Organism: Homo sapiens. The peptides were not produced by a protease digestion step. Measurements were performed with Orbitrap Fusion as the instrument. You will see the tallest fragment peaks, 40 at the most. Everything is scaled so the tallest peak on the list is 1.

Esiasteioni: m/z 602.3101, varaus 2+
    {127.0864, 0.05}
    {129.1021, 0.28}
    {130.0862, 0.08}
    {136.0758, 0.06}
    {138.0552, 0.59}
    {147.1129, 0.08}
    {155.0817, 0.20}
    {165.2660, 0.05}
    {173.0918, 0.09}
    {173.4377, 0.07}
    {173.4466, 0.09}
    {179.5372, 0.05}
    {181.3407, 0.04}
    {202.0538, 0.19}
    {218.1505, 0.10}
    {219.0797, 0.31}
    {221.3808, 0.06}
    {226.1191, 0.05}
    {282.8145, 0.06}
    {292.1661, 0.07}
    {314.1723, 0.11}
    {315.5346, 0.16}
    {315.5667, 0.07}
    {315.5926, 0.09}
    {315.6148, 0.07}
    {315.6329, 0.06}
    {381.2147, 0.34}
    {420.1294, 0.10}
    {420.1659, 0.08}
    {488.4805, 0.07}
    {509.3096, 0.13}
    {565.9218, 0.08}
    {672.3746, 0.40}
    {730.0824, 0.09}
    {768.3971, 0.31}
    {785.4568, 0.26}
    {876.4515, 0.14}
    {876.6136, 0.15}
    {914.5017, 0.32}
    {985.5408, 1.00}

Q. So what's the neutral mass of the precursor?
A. A neutral mass of 1202.606 Da follows from (m/z − 1.00728) × 2.

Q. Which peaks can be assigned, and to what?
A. 129.10 is y1-18, 130.09 is y1-17, 136.08 is imm. Y, 147.11 is y1, 155.08 is b2-64, 218.15 is y2, 219.08 is b2, 226.12 is b3-64, 292.17 is int YK, 314.17 is int AEI, 381.21 is y3, 509.31 is y4, 672.37 is y5, 785.46 is y6, 914.50 is y7, 985.54 is y8

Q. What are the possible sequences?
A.
- AM[Oxidation]AEIYKYAK (prob. 99%)

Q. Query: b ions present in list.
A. b2.

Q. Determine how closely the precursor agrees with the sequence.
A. That is an error of +4.2 ppm, since the calculated m/z is 602.3075.